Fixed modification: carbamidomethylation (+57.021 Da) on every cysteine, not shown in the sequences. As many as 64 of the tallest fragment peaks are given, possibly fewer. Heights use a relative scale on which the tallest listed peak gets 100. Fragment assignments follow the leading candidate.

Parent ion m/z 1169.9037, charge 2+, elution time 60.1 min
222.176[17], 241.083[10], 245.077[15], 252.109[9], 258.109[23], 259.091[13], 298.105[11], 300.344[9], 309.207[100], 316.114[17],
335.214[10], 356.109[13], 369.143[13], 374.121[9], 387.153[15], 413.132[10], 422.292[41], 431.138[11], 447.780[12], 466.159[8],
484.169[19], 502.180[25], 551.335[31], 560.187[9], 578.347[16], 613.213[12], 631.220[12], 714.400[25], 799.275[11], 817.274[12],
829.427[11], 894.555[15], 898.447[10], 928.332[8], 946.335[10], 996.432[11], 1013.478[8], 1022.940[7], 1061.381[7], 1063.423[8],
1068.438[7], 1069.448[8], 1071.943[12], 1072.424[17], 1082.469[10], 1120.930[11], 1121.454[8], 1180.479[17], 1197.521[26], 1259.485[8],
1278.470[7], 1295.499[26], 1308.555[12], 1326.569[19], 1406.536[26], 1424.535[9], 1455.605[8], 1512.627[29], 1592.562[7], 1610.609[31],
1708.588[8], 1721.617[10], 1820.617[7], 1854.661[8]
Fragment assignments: 222.176 y2 | 309.207 y3 | 422.292 y4 | 551.335 y5 | 714.400 y6 | 829.427 y7 | 996.432 y8 | 1708.588 y14 | 258.109 b3 | 387.153 b4 | 502.180 b5 | 631.220 b6 | 946.335 b9 | 898.447 y8-98 | 1013.478 y9-98 | 1180.479 y10-98 | 1295.499 y11-98 | 1424.535 y12-98 | 1610.609 y14-98 | 1820.617 y15-17 | 1854.661 y16-98 | 369.143 b4-18 | 484.169 b5-18 | 613.213 b6-18 | 799.275 b8-18 | 928.332 b9-18 | 1120.930 precursor-98^2+ | 241.083 int(EE-18) | 245.077 int(ED) | 259.091 int(EE) | 298.105 int(GEE-18) | 316.114 int(GEE) | 356.109 int(EED-18) | 374.121 int(EED)
Best candidate: AGEEDEGEEDS[Phospho]DS[Phospho]DYEISAK[Label:2H(4)] [99%]
Modifications: phosphorylation on S11, phosphorylation on S13 and a SILAC label on K20
Theoretical neutral mass: 2337.7873 Da
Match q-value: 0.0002

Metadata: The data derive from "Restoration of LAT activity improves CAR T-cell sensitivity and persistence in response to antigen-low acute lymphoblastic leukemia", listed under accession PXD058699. Sample: Homo sapiens. The sample was digested using trypsin. Note that the data were acquired on Q Exactive HF-X with HCD fragmentation.